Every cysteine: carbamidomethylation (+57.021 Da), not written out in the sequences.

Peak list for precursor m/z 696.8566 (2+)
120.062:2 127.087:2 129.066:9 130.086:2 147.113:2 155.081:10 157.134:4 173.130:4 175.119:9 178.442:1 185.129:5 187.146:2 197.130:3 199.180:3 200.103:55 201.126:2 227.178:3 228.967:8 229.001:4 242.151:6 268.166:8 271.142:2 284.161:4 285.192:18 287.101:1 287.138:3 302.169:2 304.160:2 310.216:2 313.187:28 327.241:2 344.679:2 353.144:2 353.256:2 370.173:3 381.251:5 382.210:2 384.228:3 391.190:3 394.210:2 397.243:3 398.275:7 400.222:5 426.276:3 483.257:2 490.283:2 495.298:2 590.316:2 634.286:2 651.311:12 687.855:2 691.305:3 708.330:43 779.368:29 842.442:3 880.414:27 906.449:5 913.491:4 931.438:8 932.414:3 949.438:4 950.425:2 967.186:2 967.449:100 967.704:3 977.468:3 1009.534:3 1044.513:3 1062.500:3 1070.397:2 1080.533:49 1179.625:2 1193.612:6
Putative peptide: GAALLSTAGPYSER
Probability correct: 99%
Competing matches: none in contention
Mods: none | Molecular formula: C60H97N17O21 | Monoisotopic mass: 1391.7045 Da | Error: -4.2 ppm | Matched intensity: 75% | Cleavages seen: 11 of 13 | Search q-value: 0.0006 | Order taken from the database: G1-A2, P10-Y11
Ions assigned: 967.449 is y9 | 200.103 is b3 | 1080.533 is y10 | 708.330 is y6 | 779.368 is y7 | 313.187 is b4 | 880.414 is y8 | 285.192 is a4 | 651.311 is y5 | 155.081 is internal GP | 175.119 is y1 | 129.066 is b2 | 1193.612 is y11 | 185.129 is internal AL | 949.438 is y9-H2O | 284.161 is internal LST-H2O | 157.134 is internal AL-CO | 199.180 is internal LL-CO | 691.305 is y6-NH3 | 227.178 is internal LL | 391.190 is y3 | 287.138 is y2-NH3 | 302.169 is internal LST | 127.087 is internal GP-CO | 950.425 is y9-NH3 | 634.286 is y5-NH3 | 687.855 is prec-H2O 2+ | 304.160 is y2

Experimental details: The sample: organism: Metallosphaera javensis; material: whole cells; treatment: none (host monoculture). Cleavage enzyme: trypsin. Mass spectrometer: Orbitrap Exploris 480. Fragmentation method: HCD.